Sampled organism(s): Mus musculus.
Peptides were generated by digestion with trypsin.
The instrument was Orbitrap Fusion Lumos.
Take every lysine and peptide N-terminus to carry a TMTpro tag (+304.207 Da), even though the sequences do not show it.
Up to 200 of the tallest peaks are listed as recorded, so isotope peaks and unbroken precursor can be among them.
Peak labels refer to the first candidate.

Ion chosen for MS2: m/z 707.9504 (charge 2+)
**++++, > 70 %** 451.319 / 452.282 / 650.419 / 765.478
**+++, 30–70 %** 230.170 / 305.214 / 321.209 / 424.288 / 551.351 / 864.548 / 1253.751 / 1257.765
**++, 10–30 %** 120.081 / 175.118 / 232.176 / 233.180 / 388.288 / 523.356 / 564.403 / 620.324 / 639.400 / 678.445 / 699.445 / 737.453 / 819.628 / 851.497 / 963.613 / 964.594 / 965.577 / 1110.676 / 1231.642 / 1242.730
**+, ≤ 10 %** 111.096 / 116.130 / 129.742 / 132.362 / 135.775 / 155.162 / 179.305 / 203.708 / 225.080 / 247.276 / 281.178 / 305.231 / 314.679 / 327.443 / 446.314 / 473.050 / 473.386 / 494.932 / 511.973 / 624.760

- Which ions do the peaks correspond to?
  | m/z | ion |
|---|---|
| 451.319 | y1 |
| 564.403 | y2 |
| 678.445 | y3 |
| 765.478 | y4 |
| 864.548 | y5 |
| 963.613 | y6 |
| 452.282 | b1 |
| 551.351 | b2 |
| 650.419 | b3 |
| 737.453 | b4 |
| 851.497 | b5 |
| 424.288 | a1 |
| 523.356 | a2 |
| 120.081 | Imm-F |
| 305.214 | cleaved tag |

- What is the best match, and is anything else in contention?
  FVVSNLK, 0.99

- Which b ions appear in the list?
  b1, b2, b3, b4 and b5.

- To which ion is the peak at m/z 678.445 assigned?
  mz=678.445; ion=y3; description=the last 3 residues (NLK), charge 1+